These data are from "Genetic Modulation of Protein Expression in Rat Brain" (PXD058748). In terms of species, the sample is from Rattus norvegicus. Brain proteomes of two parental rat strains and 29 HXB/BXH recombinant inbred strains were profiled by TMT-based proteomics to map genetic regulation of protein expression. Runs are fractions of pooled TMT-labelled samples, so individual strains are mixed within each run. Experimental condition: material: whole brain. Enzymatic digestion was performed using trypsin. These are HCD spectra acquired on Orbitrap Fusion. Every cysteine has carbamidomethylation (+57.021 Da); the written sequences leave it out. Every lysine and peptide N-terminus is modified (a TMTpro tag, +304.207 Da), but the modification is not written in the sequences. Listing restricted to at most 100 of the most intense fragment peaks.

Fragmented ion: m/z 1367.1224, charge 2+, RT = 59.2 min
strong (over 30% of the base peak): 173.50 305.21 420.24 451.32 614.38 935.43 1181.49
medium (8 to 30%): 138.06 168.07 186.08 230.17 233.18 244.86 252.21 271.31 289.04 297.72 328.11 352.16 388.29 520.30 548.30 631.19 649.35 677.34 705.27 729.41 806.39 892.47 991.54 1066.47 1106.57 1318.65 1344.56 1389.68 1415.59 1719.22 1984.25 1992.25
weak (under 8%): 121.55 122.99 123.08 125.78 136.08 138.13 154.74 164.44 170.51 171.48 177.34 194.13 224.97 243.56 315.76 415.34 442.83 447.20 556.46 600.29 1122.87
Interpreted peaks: 136.08 immonium Y, 305.21 whole tag, 328.11 internal PDD, 420.24 b1, 451.32 y1, 520.30 a2, 548.30 b2, 614.38 y2, 649.35 a3, 677.34 b3, 705.27 internal PDDVYD, 729.41 y3, 806.39 b4, 892.47 y4, 935.43 b5, 991.54 y5, 1066.47 b6, 1106.57 y6, 1181.49 b7, 1318.65 y8, 1344.56 b8, 1389.68 y9, 1415.59 b9
Call: DQEEEMDYAPDDVYDYK
Confidence: 0.99
Mass error: +0.2 ppm; Intensity explained: 61%; Bond coverage: 15 of 16; Order taken from the database: P10-D11